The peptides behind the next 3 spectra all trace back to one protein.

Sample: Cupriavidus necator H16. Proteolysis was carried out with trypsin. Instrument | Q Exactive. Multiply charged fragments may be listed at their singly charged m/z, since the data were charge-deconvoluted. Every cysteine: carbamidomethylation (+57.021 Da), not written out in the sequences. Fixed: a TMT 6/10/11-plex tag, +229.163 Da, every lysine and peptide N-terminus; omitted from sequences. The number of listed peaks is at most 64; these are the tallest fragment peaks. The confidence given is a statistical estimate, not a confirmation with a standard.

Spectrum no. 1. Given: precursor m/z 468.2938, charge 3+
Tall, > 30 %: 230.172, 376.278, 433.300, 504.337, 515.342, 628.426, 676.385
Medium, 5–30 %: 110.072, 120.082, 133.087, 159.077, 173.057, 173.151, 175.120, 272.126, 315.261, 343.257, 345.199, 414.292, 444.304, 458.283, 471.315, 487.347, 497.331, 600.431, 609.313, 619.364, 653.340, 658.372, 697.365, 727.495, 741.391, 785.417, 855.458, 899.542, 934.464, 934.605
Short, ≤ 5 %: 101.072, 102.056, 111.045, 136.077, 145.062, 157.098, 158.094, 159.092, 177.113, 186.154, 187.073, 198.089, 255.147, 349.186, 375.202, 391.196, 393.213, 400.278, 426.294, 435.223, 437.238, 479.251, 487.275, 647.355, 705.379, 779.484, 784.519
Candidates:
#1 LTALVGDAGK, almost certain
Labelled peaks: 145.062 [int. GD-28]; 157.098 [int. VG]; 159.077 [int. DA-28]; 173.057 [int. GD]; 187.073 [int. DA]; 230.172 [cleaved tag]; 272.126 [int. VGD]; 315.261 [a1]; 343.257 [b1]; 376.278 [y1]; 426.294 [b2-18]; 433.300 [y2]; 444.304 [b2]; 487.347 [a3]; 497.331 [b3-18]; 504.337 [y3]; 515.342 [b3]; 600.431 [a4]; 619.364 [y4]; 628.426 [b4]; 658.372 [y5-18]; 676.385 [y5]; 727.495 [b5]; 784.519 [b6]; 899.542 [b7]

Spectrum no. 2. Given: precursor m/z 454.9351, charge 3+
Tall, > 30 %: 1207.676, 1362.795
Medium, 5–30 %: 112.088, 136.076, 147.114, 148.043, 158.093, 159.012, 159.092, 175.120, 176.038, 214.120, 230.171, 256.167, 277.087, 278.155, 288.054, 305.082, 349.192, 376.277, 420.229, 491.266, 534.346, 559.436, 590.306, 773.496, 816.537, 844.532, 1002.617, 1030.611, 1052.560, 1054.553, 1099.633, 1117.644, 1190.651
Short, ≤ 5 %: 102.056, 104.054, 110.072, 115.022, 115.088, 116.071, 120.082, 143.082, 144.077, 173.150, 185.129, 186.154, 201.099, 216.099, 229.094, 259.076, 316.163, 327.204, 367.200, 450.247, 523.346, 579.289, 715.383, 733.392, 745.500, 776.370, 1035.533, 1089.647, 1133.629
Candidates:
#1 KGEAWSAR, almost certain
Labelled peaks: 102.056 [imm(E)]; 112.088 [imm(R-17)]; 158.093 [y1-17]; 159.092 [imm(W)]; 175.120 [y1]; 230.171 [cleaved tag]; 316.163 [y3-17]; 559.436 [a1]; 590.306 [y5]; 745.500 [a3]; 773.496 [b3]; 776.370 [y7]; 816.537 [a4]; 844.532 [b4]; 1002.617 [a5]; 1030.611 [b5]; 1089.647 [a6]; 1099.633 [b6-18]; 1117.644 [b6]; 1362.795 [prec]

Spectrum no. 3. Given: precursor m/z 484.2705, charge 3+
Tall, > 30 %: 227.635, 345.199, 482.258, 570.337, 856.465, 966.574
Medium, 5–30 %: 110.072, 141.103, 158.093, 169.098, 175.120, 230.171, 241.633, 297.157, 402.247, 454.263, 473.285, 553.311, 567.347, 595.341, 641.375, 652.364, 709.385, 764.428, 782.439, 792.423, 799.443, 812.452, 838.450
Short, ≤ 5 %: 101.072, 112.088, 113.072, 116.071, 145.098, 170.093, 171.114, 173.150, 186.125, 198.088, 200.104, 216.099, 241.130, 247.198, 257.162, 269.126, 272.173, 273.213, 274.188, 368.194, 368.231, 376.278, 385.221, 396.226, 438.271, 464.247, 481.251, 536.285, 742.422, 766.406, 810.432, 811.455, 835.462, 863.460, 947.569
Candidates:
#1 DHIGGTAPAQVR, almost certain
Labelled peaks: 101.072 [imm(Q)]; 110.072 [imm(H)]; 112.088 [imm(R-17)]; 141.103 [int. AP-28]; 158.093 [y1-17]; 169.098 [int. AP]; 171.114 [int. IG]; 175.120 [y1]; 198.088 [int. GGT-18]; 200.104 [int. AQ]; 216.099 [int. GGT]; 230.171 [cleaved tag]; 241.633 [b2^2]; 257.162 [y2-17]; 274.188 [y2]; 297.157 [int. PAQ]; 345.199 [b1]; 368.194 [int. APAQ]; 385.221 [y3-17]; 396.226 [int. PAQV]; 402.247 [y3]; 454.263 [a2]; 464.247 [b2-18]; 473.285 [y4]; 482.258 [b2]; 553.311 [y5-17]; 567.347 [a3]; 570.337 [y5]; 595.341 [b3]; 641.375 [y6]; 652.364 [b4]; 709.385 [b5]; 742.422 [y7]; 782.439 [a6]; 792.423 [b6-18]; 799.443 [y8]; 810.432 [b6]; 838.450 [y9-18]; 856.465 [y9]; 863.460 [b7-18]

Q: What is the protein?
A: Argininosuccinate lyase (argH, Q0K7M0).

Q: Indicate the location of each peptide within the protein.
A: KGEAWSAR (9-16), LTALVGDAGK (100-109), DHIGGTAPAQVR (449-460).

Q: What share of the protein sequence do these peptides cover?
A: 30 of 472 residues (6%).